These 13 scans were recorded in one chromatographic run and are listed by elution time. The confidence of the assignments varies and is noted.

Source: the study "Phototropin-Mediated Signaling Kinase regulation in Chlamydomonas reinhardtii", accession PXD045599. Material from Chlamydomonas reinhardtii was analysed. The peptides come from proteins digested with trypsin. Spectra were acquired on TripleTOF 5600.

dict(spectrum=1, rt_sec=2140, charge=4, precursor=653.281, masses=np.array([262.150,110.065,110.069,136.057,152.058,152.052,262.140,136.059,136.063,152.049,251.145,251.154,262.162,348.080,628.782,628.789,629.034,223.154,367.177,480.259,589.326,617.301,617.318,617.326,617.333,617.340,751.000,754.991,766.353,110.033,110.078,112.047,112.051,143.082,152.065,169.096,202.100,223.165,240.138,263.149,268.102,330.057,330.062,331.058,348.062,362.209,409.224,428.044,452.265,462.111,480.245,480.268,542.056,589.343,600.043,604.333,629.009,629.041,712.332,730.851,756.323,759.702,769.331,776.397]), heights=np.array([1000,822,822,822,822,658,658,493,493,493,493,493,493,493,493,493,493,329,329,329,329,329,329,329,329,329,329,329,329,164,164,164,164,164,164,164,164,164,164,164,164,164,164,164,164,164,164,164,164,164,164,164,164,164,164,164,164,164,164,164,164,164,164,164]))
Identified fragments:
y2: 262.150
y5: 604.333
y7: 776.397
b2: 251.154
b4: 409.224
b5: 480.259
b6: 617.318
a2: 223.154
a5: 452.265
a6: 589.326
precursor-H3PO4^4: 628.782
internal SAAH: 367.177
immonium H: 110.069
precursor-H3PO4^4 iso1: 629.034
Suggested sequence: HLSAAHPAT(ph)S(ph)GGNSDRDGDKVDSR
Reliability: very weak, 35%
Lower-ranked matches: HLSAAHPATS(ph)GGNS(ph)DRDGDKVDSR (very weak, 25%); HLSAAHPAT(ph)SGGNS(ph)DRDGDKVDSR (very weak, 25%)
Too few site-determining ions to place the modification firmly.

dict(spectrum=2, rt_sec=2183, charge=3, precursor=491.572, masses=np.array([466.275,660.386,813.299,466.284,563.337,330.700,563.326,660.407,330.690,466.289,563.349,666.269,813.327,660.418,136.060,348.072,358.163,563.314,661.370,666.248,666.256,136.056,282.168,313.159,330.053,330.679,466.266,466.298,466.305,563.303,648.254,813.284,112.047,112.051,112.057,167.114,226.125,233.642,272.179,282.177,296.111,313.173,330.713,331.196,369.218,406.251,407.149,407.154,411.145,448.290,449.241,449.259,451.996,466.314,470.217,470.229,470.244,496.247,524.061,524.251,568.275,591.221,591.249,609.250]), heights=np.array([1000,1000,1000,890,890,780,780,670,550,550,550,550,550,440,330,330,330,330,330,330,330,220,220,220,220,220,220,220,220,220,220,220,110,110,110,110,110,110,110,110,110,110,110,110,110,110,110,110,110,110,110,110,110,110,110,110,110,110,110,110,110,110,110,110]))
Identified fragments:
y3: 369.218
y4: 466.275
y4^2: 233.642
y5: 563.326
y5^2: 282.168
y6: 660.386
y6^2: 330.700
b3: 411.145
b5: 609.250
b6: 666.256
b7: 813.299
b7^2: 407.149
y4-NH3: 449.259
b3-H3PO4: 313.159
b5-H2O: 591.221
b6-H3PO4: 568.275
b6-H2O: 648.254
b7-H3PO4^2: 358.163
precursor-CH4SO^3: 470.229
Suggested sequence: RSS(ph)PTGM(ox)PPPPPR
Reliability: moderate, 65%
Lower-ranked matches: RS(ph)SPTGM(ox)PPPPPR (very weak, 30%)
Too few site-determining ions to place the modification firmly.

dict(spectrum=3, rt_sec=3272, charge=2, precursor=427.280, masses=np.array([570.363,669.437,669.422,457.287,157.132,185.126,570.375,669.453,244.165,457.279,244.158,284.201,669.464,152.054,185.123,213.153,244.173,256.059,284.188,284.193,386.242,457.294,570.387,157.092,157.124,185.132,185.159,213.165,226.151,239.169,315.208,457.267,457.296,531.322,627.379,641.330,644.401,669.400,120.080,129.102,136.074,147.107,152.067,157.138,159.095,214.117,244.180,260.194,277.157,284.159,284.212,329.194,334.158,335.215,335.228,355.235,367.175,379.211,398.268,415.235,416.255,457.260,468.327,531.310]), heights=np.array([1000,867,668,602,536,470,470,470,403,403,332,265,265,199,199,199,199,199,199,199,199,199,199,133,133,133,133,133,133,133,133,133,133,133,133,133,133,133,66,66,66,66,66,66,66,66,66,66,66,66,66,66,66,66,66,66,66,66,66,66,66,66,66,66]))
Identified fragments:
y2: 244.165
y3: 315.208
y4: 386.242
y5: 457.279
y6: 570.363
y7: 669.437
y7^2: 335.215
b2: 185.126
b3: 284.201
b5: 468.327
y1-H2O: 129.102
a2: 157.132
internal VLAA: 355.235
Suggested sequence: ALVLAAAPK
Reliability: very strong, 99%
Lower-ranked matches: none

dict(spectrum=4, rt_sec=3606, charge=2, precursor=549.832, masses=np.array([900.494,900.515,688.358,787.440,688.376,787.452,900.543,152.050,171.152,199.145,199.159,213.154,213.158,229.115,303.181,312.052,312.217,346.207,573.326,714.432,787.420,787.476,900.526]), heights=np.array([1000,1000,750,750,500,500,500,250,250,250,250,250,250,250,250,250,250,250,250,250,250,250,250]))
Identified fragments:
y3: 346.207
y6: 688.358
y7: 787.440
y8: 900.515
b2: 199.145
a2: 171.152
Suggested sequence: VVLVNIDQAK
Reliability: strong, 90%
Lower-ranked matches: none

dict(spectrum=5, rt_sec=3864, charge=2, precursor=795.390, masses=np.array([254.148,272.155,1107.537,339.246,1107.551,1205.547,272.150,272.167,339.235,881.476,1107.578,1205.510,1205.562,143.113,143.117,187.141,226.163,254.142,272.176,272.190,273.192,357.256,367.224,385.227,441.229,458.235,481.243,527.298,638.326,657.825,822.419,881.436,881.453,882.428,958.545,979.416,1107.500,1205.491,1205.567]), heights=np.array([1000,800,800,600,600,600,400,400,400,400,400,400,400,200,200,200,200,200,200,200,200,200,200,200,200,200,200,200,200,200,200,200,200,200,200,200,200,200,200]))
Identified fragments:
y2: 272.176
y8: 979.416
y10: 1205.510
b3: 272.155
y5-H3PO4: 527.298
y8-H3PO4: 881.453
y8-H3PO4^2: 441.229
y10-H3PO4: 1107.537
b3-H2O: 254.148
a2: 143.117
Suggested sequence: GLTIPEPEQSVS(ph)PR
Reliability: moderate, 75%
Lower-ranked matches: GLTIPEPEQS(ph)VSPR (very weak, 15%)
Too few site-determining ions to place the modification firmly.

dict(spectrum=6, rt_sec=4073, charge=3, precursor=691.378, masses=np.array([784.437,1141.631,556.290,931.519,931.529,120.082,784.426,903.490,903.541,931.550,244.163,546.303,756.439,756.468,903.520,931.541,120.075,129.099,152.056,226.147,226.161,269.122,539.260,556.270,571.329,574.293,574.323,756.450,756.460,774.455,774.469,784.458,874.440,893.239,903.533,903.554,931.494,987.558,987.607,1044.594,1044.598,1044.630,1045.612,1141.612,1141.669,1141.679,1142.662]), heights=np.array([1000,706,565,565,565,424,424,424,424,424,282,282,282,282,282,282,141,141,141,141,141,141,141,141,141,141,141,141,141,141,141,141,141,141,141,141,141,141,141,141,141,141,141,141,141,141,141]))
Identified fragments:
y2: 244.163
y7: 774.455
y10: 987.558
y11: 1044.594
y12: 1141.631
y12^2: 571.329
b6: 574.293
b8: 784.426
b9: 931.494
y7-H2O: 756.439
y16-H2O^2: 784.437
b6-H2O: 556.290
internal PGGG: 269.122
immonium F: 120.082
Suggested sequence: RGSSVSPLFPGGGVTFGPKPK
Reliability: strong, 90%
Lower-ranked matches: none

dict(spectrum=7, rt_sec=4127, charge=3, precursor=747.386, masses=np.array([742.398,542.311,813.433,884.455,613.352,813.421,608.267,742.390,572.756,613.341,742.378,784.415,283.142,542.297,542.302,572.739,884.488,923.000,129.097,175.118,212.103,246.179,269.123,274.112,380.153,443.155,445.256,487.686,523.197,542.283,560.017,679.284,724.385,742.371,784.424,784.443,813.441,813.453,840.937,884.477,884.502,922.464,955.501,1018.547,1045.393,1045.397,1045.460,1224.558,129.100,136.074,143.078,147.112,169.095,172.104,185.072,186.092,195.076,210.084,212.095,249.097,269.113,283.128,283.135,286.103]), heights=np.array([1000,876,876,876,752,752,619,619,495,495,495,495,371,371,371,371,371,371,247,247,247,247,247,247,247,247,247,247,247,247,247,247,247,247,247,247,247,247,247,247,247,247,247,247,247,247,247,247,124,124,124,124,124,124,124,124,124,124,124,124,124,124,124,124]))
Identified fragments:
y1: 147.112
y2: 246.179
y8^2: 445.256
y9: 1018.547
y14^2: 784.415
y15^2: 840.937
y16^2: 922.464
b2: 212.103
b3: 269.123
y1-H2O: 129.100
b2-NH3: 195.076
b4-NH3: 380.153
immonium Y: 136.074
Suggested sequence: NPGQYLPDVTHEQLSTDVVK
Reliability: strong, 90%
Lower-ranked matches: none

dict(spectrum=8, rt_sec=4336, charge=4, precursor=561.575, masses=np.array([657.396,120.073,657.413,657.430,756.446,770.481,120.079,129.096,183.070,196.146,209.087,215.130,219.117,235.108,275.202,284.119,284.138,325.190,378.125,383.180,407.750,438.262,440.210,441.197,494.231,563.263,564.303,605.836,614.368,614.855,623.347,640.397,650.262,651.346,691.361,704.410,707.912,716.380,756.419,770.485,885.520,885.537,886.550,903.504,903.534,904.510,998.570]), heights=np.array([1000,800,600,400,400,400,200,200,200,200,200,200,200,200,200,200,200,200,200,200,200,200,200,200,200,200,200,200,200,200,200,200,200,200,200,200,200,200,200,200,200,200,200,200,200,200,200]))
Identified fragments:
y6: 657.396
y7: 770.481
y8: 885.520
y9: 998.570
b6: 704.410
b8: 903.504
b11^2: 623.347
y11-NH3^2: 605.836
b10-NH3^2: 564.303
immonium F: 120.079
b8 iso1: 904.510
Suggested sequence: IVKDFTAQIQTLDIPGEVKK
Reliability: strong, 90%
Lower-ranked matches: none

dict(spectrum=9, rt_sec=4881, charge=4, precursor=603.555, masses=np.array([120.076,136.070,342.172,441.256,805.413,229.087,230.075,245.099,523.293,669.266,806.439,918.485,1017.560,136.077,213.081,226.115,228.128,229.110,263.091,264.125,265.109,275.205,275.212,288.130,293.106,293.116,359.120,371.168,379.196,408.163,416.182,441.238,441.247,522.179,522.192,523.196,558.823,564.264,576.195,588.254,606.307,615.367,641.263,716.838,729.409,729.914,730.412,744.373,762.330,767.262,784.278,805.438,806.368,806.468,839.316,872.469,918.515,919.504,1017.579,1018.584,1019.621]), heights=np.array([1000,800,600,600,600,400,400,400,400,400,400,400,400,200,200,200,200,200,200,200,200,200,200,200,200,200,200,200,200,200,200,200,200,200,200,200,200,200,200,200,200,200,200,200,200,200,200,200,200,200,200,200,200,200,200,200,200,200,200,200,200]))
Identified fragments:
y2: 275.205
y5: 606.307
y7: 805.413
y8: 918.485
y9: 1017.560
y10^2: 558.823
y11^2: 615.367
y13^2: 729.409
b2: 293.116
b4: 522.179
b6: 784.278
y15-H2O^2: 805.438
b6-NH3: 767.262
internal EDN: 359.120
internal VNNL: 441.247
immonium Y: 136.077
y13^2 iso1: 729.914
y13^2 iso2: 730.412
Suggested sequence: YEDNFDAVNNLVVIAQDTDKK
Reliability: very strong, 99%
Lower-ranked matches: none

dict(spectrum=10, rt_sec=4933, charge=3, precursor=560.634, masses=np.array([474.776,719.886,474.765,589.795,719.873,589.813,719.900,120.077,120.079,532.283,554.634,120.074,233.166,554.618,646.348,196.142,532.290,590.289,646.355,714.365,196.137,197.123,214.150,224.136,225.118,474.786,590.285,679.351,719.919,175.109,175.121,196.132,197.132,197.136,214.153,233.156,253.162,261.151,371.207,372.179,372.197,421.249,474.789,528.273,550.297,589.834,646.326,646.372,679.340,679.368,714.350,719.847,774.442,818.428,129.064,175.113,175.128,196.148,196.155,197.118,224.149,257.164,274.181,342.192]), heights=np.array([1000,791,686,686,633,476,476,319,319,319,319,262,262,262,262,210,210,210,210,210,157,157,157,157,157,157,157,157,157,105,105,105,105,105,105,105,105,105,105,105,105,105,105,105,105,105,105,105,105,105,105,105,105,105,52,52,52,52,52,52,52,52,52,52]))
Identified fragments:
y1: 175.121
y3: 421.249
y4: 550.297
y5: 679.340
y7^2: 474.765
y8^2: 532.283
y9^2: 589.795
y10^2: 646.326
y11^2: 719.873
y2-NH3: 257.164
y4-H2O: 532.290
y6-NH3: 818.428
b2-H2O: 224.136
b3-H2O: 371.207
b3-NH3: 372.197
b6-H2O: 714.350
a2: 214.153
precursor-H2O^3: 554.634
internal LREE: 528.273
immonium F: 120.079
Suggested sequence: QIFIDDLREEFVR
Reliability: very strong, 99%
Lower-ranked matches: none

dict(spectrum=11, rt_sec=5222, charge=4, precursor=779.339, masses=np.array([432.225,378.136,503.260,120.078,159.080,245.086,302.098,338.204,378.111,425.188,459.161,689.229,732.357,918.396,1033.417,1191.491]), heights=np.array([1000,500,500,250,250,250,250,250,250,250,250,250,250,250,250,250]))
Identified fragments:
y3: 432.225
y5: 732.357
y7: 918.396
y8: 1033.417
b4: 503.260
b10: 1191.491
b3-H2O: 338.204
internal DDF: 378.136
internal PDDM: 459.161
immonium F: 120.078
Suggested sequence: ELLM(ox)PDDMDDLVDADDFDDGENWQER
Reliability: weak, 45%
Lower-ranked matches: ELLMPDDM(ox)DDLVDADDFDDGENWQER (very weak, 10%)
Too few site-determining ions to place the modification firmly.

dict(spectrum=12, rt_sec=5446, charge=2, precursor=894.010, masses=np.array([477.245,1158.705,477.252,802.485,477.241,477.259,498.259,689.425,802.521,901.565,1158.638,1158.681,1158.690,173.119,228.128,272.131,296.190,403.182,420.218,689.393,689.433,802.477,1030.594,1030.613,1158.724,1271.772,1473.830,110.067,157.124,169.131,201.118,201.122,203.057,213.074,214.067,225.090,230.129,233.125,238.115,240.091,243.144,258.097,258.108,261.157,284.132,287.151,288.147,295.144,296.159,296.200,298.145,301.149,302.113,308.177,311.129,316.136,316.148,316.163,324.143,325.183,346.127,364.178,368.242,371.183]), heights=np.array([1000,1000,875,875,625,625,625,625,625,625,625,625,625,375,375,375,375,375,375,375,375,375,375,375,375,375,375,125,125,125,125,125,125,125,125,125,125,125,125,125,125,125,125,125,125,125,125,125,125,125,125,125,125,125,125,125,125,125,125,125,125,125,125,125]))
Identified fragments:
y4: 420.218
y5: 477.241
y7: 689.393
y8: 802.477
y10: 1030.594
y11: 1158.638
b2: 201.122
b3-H2O: 296.200
b5-H2O: 498.259
Suggested sequence: LSISDIQEVILVGGSTR
Reliability: strong, 90%
Lower-ranked matches: none

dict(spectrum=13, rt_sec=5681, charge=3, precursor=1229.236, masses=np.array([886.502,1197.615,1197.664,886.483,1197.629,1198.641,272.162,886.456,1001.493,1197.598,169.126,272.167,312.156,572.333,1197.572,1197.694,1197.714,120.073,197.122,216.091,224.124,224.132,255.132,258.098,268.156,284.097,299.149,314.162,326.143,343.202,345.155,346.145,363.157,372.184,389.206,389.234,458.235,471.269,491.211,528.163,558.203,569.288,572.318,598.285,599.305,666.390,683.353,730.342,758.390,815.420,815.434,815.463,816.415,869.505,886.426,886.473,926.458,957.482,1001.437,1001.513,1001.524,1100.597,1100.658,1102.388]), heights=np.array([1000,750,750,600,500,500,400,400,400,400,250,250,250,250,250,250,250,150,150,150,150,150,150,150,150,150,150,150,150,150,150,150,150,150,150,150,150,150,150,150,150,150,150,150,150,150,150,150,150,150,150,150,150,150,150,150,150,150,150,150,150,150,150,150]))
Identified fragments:
y2: 272.167
y3: 343.202
y4: 471.269
y5: 572.318
y6: 758.390
y7: 815.420
y8: 886.456
y9: 1001.493
y11: 1197.598
y11^2: 599.305
b4-H3PO4: 458.235
b6-H3PO4: 683.353
Suggested sequence: QLFS(ph)QPVGLASWADDEDDDFTAPVDAGWTQAPR
Reliability: strong, 85%
Lower-ranked matches: none